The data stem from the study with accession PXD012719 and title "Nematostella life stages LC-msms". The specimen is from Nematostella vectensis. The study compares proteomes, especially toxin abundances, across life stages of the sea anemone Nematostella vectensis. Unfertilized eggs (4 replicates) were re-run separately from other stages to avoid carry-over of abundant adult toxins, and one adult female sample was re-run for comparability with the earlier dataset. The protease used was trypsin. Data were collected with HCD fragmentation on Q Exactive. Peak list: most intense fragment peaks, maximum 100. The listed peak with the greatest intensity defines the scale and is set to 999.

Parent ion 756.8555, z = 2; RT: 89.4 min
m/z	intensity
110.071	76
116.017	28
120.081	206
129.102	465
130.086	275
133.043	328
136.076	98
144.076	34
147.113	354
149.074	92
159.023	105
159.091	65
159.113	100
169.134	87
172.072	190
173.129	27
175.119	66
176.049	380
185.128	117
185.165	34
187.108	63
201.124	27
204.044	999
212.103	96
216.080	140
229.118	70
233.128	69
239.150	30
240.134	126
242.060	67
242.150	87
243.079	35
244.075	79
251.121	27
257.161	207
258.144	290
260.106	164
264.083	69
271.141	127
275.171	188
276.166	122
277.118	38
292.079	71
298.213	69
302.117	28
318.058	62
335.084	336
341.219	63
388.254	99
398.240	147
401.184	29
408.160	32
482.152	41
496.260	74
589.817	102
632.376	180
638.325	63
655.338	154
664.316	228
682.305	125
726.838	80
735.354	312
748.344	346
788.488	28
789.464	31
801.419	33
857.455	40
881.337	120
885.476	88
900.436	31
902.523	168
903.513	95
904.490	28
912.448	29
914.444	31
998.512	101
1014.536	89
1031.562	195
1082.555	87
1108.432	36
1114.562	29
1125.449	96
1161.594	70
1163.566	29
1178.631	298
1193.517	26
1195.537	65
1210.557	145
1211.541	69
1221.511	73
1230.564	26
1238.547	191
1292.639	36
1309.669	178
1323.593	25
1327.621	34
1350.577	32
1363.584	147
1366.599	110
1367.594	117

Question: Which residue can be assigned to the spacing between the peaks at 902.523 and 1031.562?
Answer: Spacing 129.039 -> glutamate (E), residue mass 129.043.

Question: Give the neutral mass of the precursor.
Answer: The value is 1511.696 Da, the product of (m/z − 1.00728) and 2.

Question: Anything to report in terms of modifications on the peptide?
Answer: Yes, it bears carbamylation on the N-terminus and carbamidomethylation on C1.

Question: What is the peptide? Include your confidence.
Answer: [Carbamyl]-C[Carbamidomethyl]MFENRPFLQK (prob. 0.90)

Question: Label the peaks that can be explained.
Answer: {"147.113": "y1", "275.171": "y2", "388.254": "y3", "632.376": "y5", "902.523": "y7", "1031.562": "y8", "1178.631": "y9", "589.817": "y9(2+)", "1309.669": "y10", "655.338": "y10(2+)", "204.044": "b1", "335.084": "b2", "482.152": "b3", "881.337": "b6", "1125.449": "b8", "1238.547": "b9", "1366.599": "b10", "129.102": "y1-H2O", "130.086": "y1-NH3", "257.161": "y2-H2O", "258.144": "y2-NH3", "1014.536": "y8-NH3", "1161.594": "y9-NH3", "1292.639": "y10-NH3", "1108.432": "b8-NH3", "1221.511": "b9-NH3", "176.049": "a1", "748.344": "precursor-NH3(2+)", "242.150": "internal LQ", "277.118": "internal FE", "408.160": "internal MFE", "120.081": "F immonium", "133.043": "C(cam) immonium", "1367.594": "b10 13C"}

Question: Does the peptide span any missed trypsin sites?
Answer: No missed sites.